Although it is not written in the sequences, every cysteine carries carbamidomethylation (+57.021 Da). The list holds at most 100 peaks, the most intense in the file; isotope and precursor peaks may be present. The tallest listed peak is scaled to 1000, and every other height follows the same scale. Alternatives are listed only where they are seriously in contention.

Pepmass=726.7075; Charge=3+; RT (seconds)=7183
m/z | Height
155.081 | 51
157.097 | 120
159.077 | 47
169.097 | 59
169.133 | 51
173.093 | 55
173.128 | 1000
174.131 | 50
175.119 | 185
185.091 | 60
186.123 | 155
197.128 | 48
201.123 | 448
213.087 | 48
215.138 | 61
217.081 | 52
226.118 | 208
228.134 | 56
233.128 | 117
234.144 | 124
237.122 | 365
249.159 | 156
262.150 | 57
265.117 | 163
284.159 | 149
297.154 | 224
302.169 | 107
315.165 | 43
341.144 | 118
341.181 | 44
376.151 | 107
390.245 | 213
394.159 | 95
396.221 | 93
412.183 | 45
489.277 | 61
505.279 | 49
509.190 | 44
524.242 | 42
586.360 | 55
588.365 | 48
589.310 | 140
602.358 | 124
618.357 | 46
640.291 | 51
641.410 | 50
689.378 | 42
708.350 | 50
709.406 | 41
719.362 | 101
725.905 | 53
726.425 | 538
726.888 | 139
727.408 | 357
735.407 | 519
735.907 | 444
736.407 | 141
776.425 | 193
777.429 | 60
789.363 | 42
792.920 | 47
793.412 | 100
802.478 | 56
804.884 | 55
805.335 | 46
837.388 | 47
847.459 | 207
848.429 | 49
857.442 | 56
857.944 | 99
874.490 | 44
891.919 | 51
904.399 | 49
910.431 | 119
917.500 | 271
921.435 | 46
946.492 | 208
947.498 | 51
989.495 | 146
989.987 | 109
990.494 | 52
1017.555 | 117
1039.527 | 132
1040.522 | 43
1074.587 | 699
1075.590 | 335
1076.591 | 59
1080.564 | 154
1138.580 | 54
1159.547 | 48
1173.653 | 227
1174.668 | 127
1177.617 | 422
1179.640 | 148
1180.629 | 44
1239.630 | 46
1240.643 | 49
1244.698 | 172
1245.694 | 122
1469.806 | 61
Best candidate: TVTYEDPQAVGGLASALDSRK
Certainty: confident
Explained intensity: 57%
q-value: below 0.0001
Neutral mass: 2177.101 Da
Peak labels:
  157.097 int VG
  159.077 int AS
  173.128 a2
  174.131 a2 isotope
  185.091 int DP-28
  201.123 b2
  213.087 int DP
  226.118 int PQ
  228.134 int AVG
  237.122 int TY-28
  265.117 int TY
  284.159 b3-18
  297.154 int PQA
  302.169 b3
  341.144 int DPQ
  376.151 int TYE-18
  390.245 y3
  394.159 int TYE
  396.221 int PQAV
  412.183 int DPQA
  509.190 int TYED
  618.357 y5
  735.407 y15^2+
  735.907 y15^2+ isotope
  736.407 y15^2+ 2nd isotope
  776.425 y7
  777.429 y7 isotope
  792.920 y16^2+
  847.459 y8
  848.429 y17-18^2+
  857.442 y17^2+
  857.944 y17^2+ isotope
  989.495 y19^2+
  1017.555 y10
  1074.587 y11
  1075.590 y11 isotope
  1076.591 y11 2nd isotope
  1173.653 y12
  1244.698 y13
  1245.694 y13 isotope
  1469.806 y15

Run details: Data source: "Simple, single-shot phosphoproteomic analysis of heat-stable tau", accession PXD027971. The study's record names Macaca mulatta and Rattus norvegicus. Recorded for this sample: material: dorsolateral prefrontal cortex; time: 19.5 years of age; age group: aged, low tau phosphorylation; extract: heat-stable fraction, total lysate (unenriched). The proteins had been digested by trypsin. MS instrument: Q Exactive.